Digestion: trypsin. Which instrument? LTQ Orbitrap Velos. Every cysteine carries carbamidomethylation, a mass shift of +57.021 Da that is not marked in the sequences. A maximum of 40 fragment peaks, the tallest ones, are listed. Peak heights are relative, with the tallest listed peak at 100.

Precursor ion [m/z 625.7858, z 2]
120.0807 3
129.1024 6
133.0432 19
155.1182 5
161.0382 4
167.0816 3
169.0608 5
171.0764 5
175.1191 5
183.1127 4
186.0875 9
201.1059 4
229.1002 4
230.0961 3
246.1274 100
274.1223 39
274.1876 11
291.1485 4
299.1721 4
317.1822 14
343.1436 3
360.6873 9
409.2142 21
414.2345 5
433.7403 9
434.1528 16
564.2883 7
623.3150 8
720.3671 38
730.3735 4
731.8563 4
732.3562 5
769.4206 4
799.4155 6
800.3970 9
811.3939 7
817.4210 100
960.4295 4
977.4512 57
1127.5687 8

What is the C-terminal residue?
R, arginine.

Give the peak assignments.
y1 at 175.1191, y2 at 274.1876, y5 at 623.3150, y6 at 720.3671, y6²⁺ at 360.6873, y7 at 817.4210, y7²⁺ at 409.2142, y8 at 977.4512, b2 at 274.1223, b3 at 434.1528, y7-H2O at 799.4155, y7-NH3 at 800.3970, y8-NH3 at 960.4295, a1 at 133.0432, a2 at 246.1274

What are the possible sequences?
CICPPGYEVR [confident, 99%]

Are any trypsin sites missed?
No, none.

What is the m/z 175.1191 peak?
The m/z 175.1191 peak is y1, meaning the last residue (R), charge 1+.

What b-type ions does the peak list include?
b2 and b3.

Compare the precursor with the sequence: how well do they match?
The computed m/z is 625.7865; the error is therefore -1.1 ppm.